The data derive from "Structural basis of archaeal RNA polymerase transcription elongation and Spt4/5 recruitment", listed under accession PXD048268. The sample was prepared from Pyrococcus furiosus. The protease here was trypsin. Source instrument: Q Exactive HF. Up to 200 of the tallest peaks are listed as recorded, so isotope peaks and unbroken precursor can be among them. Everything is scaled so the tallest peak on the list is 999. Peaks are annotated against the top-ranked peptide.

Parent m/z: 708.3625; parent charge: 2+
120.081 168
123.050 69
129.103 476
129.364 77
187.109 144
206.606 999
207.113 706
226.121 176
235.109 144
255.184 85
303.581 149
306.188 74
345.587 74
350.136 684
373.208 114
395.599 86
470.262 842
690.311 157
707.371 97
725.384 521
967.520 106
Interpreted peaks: 373.208 y3 +PEK, 470.262 y4 +P, 725.384 y7 +PGT, 967.520 y9 +NK, 235.109 b2 +SF, 350.136 b3 +D, 129.103 y1-H2O, 207.113 a2, 120.081 imm F
Assignment: SFDVNKPGTPPEK (prob. 99%)
Modifications: none
Explained intensity: 63%
Bonds covered: 6 of 12
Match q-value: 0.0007
Protein: Translation initiation factor 2 subunit gamma (eif2g, Q8U082)
Position in protein: 217-229
Species: Pyrococcus furiosus
Measured neutral mass: 1414.710 Da
Residues whose order the peaks leave open: S1-F2, N5-K6, P7-T9, P11-K13